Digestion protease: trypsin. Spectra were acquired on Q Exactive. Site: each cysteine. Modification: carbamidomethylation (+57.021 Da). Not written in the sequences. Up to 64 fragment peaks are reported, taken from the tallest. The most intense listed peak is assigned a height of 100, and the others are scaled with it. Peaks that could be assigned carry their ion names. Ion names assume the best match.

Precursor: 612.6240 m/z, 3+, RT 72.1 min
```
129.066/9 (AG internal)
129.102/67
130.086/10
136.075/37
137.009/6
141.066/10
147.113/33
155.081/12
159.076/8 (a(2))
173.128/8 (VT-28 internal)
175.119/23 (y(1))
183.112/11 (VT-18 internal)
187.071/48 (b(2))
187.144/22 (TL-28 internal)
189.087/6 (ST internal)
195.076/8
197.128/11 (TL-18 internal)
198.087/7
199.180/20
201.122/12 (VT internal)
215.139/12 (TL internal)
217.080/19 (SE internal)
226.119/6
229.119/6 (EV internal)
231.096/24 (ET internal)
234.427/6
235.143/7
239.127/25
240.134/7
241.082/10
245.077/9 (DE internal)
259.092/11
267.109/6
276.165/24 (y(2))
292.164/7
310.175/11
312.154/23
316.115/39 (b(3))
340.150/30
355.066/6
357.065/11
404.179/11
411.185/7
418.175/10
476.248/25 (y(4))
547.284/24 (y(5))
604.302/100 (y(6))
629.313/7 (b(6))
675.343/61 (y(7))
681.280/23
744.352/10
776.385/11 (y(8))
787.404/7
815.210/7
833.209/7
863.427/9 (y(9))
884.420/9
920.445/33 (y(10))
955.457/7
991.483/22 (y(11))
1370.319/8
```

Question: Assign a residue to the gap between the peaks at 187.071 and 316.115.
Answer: The distance between the peaks is 129.044, which fits the residue mass of glutamate (E), 129.043.

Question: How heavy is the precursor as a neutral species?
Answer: From (m/z − 1.00728) × 3 we get 1834.850 Da.

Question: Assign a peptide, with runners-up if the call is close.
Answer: ADEVTLSEAGSTAGAAETR
Match confidence: 99%

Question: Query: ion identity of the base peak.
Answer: m/z 604.302 is assigned as y(6), that is, the last 6 residues (GAAETR), charge 1+.